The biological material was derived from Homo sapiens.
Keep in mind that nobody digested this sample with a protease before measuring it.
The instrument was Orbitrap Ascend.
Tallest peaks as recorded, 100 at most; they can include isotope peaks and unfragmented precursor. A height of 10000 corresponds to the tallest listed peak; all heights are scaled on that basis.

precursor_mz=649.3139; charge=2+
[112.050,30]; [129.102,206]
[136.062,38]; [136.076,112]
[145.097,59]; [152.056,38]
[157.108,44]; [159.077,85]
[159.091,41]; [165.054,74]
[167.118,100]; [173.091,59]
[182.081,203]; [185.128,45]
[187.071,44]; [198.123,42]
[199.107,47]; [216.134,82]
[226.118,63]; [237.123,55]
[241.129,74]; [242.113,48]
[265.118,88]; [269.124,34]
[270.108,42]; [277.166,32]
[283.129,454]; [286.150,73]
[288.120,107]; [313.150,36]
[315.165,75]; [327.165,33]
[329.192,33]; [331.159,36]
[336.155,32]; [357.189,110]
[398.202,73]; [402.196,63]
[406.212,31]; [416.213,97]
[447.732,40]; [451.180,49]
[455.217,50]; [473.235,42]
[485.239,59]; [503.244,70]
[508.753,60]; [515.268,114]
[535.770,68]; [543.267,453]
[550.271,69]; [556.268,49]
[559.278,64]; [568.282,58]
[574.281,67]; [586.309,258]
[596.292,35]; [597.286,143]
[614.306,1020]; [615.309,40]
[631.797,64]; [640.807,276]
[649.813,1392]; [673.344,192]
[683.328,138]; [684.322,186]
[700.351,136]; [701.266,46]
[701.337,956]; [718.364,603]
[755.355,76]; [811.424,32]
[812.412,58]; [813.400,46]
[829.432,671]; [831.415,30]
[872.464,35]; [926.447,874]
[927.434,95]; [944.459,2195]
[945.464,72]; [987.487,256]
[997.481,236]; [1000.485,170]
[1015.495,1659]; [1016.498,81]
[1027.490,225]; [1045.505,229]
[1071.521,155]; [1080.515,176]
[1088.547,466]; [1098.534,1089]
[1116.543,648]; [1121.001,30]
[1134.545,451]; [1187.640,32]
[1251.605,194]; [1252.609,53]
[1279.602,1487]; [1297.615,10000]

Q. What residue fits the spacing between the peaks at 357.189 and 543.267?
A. The spacing comes out at 186.078. That corresponds to tryptophan (W), residue mass 186.079.

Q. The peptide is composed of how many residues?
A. 11 residues.

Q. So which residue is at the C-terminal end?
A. Y = tyrosine.

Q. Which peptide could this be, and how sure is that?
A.
#1 REAWASKDATY: 0.99

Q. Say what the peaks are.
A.
immonium Y	136.08
internal AT-CO	145.10
internal AS	159.08
immonium W	159.09
internal AT	173.09
y1	182.08
internal DA	187.07
internal SK-H2O	198.12
internal SK	216.13
y2-H2O	265.12
b2-NH3	269.12
internal DAT-H2O	270.11
y2	283.13
b2	286.15
internal DAT	288.12
internal SKD-H2O	313.15
internal KDA	315.17
a3	329.19
internal SKD	331.16
y3-H2O	336.16
b3	357.19
internal ASKD	402.20
b7-H2O^2	406.21
internal KDAT	416.21
y4-H2O	451.18
b4	543.27
a5	586.31
b5-H2O	596.29
y5	597.29
b5	614.31
b5 isotope	615.31
a6	673.34
b6-H2O	683.33
y6	684.32
b6	701.34
y7	755.36
b7-H2O	811.42
b7-NH3	812.41
b7	829.43
b8-H2O	926.45
b8-NH3	927.43
b8	944.46
b8 isotope	945.46
b9-H2O	997.48
b9	1015.50
b9 isotope	1016.50
a10	1088.55
b10-H2O	1098.53
b10	1116.54
precursor	1297.62